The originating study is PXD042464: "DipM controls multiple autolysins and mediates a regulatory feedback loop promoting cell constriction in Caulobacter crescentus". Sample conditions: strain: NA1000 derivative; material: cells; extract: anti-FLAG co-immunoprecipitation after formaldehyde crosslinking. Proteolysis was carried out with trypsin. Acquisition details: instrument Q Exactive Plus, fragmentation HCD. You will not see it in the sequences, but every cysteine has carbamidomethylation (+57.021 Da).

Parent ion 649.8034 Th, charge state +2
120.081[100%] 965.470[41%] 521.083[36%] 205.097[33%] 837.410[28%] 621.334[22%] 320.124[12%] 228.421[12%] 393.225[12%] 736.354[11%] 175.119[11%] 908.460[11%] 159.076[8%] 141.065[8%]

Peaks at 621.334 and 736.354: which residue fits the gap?
Measured gap 115.020 versus residue mass 115.027: a match to aspartate (D).

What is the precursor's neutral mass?
Applying (m/z − 1.00728) × 2 yields 1297.592 Da.

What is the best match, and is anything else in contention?
ADFGATDLDAFR
Assignment confidence: secure, 99%
Lower-ranked matches: none

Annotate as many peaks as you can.
* 120.08 = Imm-F
* 159.08 = a2
* 175.12 = y1
* 205.10 = internal-FG
* 320.12 = internal-DFG
* 393.23 = y3
* 621.33 = y5
* 736.35 = y6
* 837.41 = y7
* 908.46 = y8
* 965.47 = y9

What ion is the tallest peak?
m/z 120.081 is labelled Imm-F, which refers to the immonium ion of phenylalanine.